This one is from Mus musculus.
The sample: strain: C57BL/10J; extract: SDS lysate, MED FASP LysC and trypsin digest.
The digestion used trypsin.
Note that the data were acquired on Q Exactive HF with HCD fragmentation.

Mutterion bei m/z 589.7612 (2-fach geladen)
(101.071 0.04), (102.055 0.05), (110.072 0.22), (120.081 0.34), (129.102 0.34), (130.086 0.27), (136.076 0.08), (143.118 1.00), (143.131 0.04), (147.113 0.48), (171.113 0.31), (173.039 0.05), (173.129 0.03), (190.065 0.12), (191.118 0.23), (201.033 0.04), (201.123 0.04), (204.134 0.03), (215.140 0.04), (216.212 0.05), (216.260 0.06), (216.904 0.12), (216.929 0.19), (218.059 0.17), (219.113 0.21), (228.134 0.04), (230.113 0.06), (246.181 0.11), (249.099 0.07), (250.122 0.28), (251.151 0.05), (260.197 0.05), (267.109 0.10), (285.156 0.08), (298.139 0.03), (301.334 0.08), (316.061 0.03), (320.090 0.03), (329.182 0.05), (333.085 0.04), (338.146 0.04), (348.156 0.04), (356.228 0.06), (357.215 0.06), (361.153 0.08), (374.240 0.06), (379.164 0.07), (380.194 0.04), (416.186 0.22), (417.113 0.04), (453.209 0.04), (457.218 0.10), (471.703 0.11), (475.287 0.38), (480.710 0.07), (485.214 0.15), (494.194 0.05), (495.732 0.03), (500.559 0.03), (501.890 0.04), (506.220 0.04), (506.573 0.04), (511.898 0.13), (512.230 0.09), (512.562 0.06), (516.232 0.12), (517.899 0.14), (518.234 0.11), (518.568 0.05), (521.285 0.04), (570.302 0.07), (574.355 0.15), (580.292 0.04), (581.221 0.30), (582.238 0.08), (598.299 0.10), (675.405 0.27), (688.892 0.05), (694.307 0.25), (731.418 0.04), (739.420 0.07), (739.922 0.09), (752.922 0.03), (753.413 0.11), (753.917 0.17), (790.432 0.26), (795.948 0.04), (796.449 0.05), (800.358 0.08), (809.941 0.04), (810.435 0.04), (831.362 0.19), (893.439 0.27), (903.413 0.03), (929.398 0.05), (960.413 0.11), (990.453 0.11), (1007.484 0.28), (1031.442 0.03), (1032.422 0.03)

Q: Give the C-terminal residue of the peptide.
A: Lysine (K).

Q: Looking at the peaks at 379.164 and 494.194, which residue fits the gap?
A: The interval measures 115.030 and matches aspartate (D), residue mass 115.027.

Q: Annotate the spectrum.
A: 102.055 = imm(E), 110.072 = imm(H), 120.081 = imm(F), 129.102 = y1-H2O, 130.086 = y1-NH3, 147.113 = y1, 191.118 = a2, 219.113 = b2, 250.122 = y2, 338.146 = internal-AEH, 348.156 = b3, 361.153 = y3-H2O, 379.164 = y3, 380.194 = internal-EHI, 416.186 = y7^2, 453.209 = internal-HISD, 457.218 = a4, 471.703 = y8-H2O^2, 480.710 = y8^2, 485.214 = b4, 494.194 = y4, 516.232 = y9^2, 570.302 = a5, 580.292 = b5-H2O, 581.221 = y5, 598.299 = b5, 694.307 = y6, 800.358 = b7, 831.362 = y7, 929.398 = b8, 960.413 = y8, 1031.442 = y9, 1032.422 = b9

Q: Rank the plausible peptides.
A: FAEHISDECK
Match confidence: near certain

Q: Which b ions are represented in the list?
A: b2, b3, b4, b5, b7, b8 and b9.

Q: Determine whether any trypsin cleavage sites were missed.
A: No missed cleavages.

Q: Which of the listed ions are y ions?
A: y1, y2, y3, y4, y5, y6, y7, y8 and y9.

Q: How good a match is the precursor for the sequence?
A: Referenced to the computed m/z of 589.7610, the error is +0.4 ppm.